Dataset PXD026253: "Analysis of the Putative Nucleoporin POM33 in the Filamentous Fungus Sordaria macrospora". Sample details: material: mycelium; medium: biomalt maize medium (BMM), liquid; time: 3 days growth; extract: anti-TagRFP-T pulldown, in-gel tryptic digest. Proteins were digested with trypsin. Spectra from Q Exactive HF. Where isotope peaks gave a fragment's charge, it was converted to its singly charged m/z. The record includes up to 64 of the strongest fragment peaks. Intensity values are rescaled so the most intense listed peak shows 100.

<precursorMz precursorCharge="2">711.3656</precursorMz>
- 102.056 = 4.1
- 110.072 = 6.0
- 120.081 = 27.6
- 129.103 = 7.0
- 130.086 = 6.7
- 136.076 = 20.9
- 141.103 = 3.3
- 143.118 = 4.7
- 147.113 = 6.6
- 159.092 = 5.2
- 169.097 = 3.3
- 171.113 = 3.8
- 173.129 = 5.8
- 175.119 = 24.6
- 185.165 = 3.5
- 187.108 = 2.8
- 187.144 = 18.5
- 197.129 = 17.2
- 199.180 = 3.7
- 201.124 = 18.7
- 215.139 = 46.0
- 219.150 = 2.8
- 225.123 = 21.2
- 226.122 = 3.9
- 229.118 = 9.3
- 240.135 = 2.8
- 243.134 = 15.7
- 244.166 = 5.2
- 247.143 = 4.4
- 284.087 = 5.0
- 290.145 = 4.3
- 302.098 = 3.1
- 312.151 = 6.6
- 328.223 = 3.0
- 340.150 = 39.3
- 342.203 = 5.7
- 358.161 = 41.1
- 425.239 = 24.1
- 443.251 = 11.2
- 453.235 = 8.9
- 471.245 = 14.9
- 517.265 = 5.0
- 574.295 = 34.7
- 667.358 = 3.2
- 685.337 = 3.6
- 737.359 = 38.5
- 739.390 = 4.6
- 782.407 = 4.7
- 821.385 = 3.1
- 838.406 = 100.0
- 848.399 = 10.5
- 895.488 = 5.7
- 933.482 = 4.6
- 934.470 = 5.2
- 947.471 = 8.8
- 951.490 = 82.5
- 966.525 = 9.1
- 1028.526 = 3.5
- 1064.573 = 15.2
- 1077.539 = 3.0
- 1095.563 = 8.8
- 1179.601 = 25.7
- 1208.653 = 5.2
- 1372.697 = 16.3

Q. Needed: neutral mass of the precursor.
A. Subtract 1.00728 from the m/z and multiply the result by 2: 1420.717 Da.

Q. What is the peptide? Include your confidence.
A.
1) ELDILTYGNIDR (confidence 99%)

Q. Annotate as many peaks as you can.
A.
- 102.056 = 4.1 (a1)
- 110.072 = 6.0 (unassigned)
- 120.081 = 27.6 (unassigned)
- 129.103 = 7.0 (unassigned)
- 130.086 = 6.7 (unassigned)
- 136.076 = 20.9 (imm(Y))
- 141.103 = 3.3 (unassigned)
- 143.118 = 4.7 (unassigned)
- 147.113 = 6.6 (unassigned)
- 159.092 = 5.2 (unassigned)
- 169.097 = 3.3 (unassigned)
- 171.113 = 3.8 (unassigned)
- 173.129 = 5.8 (unassigned)
- 175.119 = 24.6 (y1)
- 185.165 = 3.5 (unassigned)
- 187.108 = 2.8 (unassigned)
- 187.144 = 18.5 (unassigned)
- 197.129 = 17.2 (unassigned)
- 199.180 = 3.7 (unassigned)
- 201.124 = 18.7 (internal-LD-CO)
- 215.139 = 46.0 (a2)
- 219.150 = 2.8 (unassigned)
- 225.123 = 21.2 (b2-H2O)
- 226.122 = 3.9 (unassigned)
- 229.118 = 9.3 (internal-LD)
- 240.135 = 2.8 (unassigned)
- 243.134 = 15.7 (b2)
- 244.166 = 5.2 (unassigned)
- 247.143 = 4.4 (unassigned)
- 284.087 = 5.0 (unassigned)
- 290.145 = 4.3 (y2)
- 302.098 = 3.1 (unassigned)
- 312.151 = 6.6 (unassigned)
- 328.223 = 3.0 (internal-ILT)
- 340.150 = 39.3 (b3-H2O)
- 342.203 = 5.7 (internal-LDI)
- 358.161 = 41.1 (b3)
- 425.239 = 24.1 (unassigned)
- 443.251 = 11.2 (a4)
- 453.235 = 8.9 (b4-H2O)
- 471.245 = 14.9 (b4)
- 517.265 = 5.0 (unassigned)
- 574.295 = 34.7 (y5)
- 667.358 = 3.2 (unassigned)
- 685.337 = 3.6 (unassigned)
- 737.359 = 38.5 (y6)
- 739.390 = 4.6 (unassigned)
- 782.407 = 4.7 (unassigned)
- 821.385 = 3.1 (y7-NH3)
- 838.406 = 100.0 (y7)
- 848.399 = 10.5 (unassigned)
- 895.488 = 5.7 (unassigned)
- 933.482 = 4.6 (y8-H2O)
- 934.470 = 5.2 (y8-NH3)
- 947.471 = 8.8 (unassigned)
- 951.490 = 82.5 (y8)
- 966.525 = 9.1 (unassigned)
- 1028.526 = 3.5 (unassigned)
- 1064.573 = 15.2 (y9)
- 1077.539 = 3.0 (unassigned)
- 1095.563 = 8.8 (unassigned)
- 1179.601 = 25.7 (y10)
- 1208.653 = 5.2 (unassigned)
- 1372.697 = 16.3 (unassigned)

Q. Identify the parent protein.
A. DUF221 domain-containing protein (SMACR_00750, A0A8S8ZVC6), residues 135 to 146.

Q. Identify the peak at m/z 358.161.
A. The peak at m/z 358.161 is the ion b3, which here means the first 3 residues (ELD), charge 1+.

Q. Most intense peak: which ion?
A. The m/z 838.406 peak is y7, meaning the last 7 residues (TYGNIDR), charge 1+.